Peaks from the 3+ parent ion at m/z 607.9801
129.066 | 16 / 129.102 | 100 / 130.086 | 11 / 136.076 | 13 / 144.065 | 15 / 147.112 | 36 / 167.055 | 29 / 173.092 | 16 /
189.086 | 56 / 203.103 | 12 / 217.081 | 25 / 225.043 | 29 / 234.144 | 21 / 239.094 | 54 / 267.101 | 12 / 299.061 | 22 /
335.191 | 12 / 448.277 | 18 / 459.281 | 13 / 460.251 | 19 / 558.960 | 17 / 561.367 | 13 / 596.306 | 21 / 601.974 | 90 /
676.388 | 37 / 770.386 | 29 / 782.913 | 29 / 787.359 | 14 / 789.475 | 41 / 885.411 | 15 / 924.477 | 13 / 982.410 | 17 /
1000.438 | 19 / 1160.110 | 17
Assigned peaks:
| m/z | ion |
|---|---|
| 147.112 | y1 |
| 234.144 | y2 |
| 335.191 | y3 |
| 448.277 | y4 |
| 561.367 | y5 |
| 676.388 | y6 |
| 789.475 | y7 |
| 459.281 | y8(2+) |
| 782.913 | y13(2+) |
| 129.102 | y1-18 |
| 130.086 | y1-17 |
| 601.974 | precursor-18(3+) |
Candidate: EQC(+57.02)KTEEKLDLLTSK, probability 99%
Mods: carbamidomethylation on C3 | Elemental formula: C76H132N20O29S | Calculated mass: 1820.9190 Da | Explained intensity: 47% | Backbone bonds with an ion: 9 of 14 | Protein's organism: Homo sapiens | Stretches of unproven order: E1-Q2, C3-E7

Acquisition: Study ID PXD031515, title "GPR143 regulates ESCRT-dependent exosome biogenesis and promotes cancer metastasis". The sample was taken from Homo sapiens. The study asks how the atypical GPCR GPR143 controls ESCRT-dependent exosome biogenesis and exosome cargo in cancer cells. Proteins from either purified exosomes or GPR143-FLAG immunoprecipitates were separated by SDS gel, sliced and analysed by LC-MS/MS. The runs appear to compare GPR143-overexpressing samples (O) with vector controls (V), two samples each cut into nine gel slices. MS used: Q Exactive.